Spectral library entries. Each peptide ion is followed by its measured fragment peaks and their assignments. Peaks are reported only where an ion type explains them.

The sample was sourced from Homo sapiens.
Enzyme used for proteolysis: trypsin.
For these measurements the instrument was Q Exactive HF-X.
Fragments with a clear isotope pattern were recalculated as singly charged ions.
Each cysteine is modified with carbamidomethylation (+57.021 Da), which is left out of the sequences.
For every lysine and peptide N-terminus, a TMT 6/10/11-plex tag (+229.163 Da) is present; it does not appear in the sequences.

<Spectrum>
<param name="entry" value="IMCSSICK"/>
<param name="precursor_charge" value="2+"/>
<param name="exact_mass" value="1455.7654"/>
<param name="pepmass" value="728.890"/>
<masses>230.17 315.26 343.26 376.28 474.30 536.31 634.33 649.39 808.39 823.46 983.49 1114.53</masses>
<heights>100 16 22 17 8 15 5 5 9 6 7 11</heights>
<ann>"intact tag" "a1+" "b1+" "y1+" "b2+" "y2+" "b3+" "y3+" "b5+" "y5+" "y6+" "y7+"</ann>
</Spectrum>
Reliability: 99%

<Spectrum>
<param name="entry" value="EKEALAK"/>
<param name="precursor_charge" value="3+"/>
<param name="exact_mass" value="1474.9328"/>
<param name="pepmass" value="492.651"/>
<masses>230.17 376.28 447.31 560.40 631.44 817.52 845.52 916.55 1001.64 1029.64 1100.67 1475.95</masses>
<heights>100 34 12 7 7 10 18 17 9 11 6 85</heights>
<ann>"intact tag" "y1+" "y2+" "y3+" "y4+" "a3+" "b3+" "b4+" "a5+" "b5+" "b6+" "p+"</ann>
</Spectrum>
Reliability: 95%

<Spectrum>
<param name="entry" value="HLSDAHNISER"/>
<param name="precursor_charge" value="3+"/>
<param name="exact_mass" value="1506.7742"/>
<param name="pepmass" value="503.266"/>
<masses>110.07 112.09 158.09 175.12 230.17 341.69 367.23 391.20 618.32 682.37 753.41</masses>
<heights>100 10 14 67 66 10 20 10 25 41 15</heights>
<ann>"imm. H" "imm. R-NH3" "y1-NH3+" "y1+" "intact tag" "b4++" "b1+" "y3+" "y5+" "b4+" "b5+"</ann>
</Spectrum>
Reliability: 99%